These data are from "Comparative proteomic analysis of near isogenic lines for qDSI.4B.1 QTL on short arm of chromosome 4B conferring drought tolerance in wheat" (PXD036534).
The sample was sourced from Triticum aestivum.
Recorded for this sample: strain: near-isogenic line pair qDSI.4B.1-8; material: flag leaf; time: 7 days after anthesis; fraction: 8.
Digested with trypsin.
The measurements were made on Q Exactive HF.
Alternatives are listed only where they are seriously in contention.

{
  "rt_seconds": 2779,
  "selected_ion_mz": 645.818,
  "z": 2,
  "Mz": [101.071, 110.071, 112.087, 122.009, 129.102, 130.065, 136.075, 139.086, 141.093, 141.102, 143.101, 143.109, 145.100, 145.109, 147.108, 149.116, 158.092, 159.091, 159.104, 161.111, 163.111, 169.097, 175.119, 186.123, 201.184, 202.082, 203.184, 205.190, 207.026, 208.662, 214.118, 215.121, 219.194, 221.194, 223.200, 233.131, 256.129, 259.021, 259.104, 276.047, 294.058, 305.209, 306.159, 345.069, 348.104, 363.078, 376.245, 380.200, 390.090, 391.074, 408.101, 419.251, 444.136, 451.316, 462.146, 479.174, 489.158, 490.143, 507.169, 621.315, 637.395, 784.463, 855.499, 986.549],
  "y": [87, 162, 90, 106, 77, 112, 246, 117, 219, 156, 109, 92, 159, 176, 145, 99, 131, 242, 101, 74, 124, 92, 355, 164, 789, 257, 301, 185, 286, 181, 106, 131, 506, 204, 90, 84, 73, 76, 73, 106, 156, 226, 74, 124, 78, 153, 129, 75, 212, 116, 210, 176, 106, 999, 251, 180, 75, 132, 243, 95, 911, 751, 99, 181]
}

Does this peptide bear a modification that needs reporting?
Yes. Modification list: methylthio (MMTS) blocking on C1 and an iTRAQ 8-plex tag on K8.

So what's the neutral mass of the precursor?
Applying (m/z − 1.00728) × 2 yields 1289.621 Da.

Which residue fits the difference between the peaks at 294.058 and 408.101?
For a gap of 114.043, the match is asparagine (N), with residue mass 114.043.

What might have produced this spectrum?
C[+45.9877]GSNVFWK[+304.2054] - almost certain, 99%

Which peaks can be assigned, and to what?
122.009 a1; 159.091 W immonium; 207.026 b2; 259.104 GSN internal; 276.047 b3-H2O; 294.058 b3; 390.090 b4-H2O; 391.074 b4-NH3; 408.101 b4; 451.316 y1; 479.174 a5; 489.158 b5-H2O; 490.143 b5-NH3; 507.169 b5; 637.395 y2; 784.463 y3

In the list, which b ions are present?
b2, b3, b4 and b5.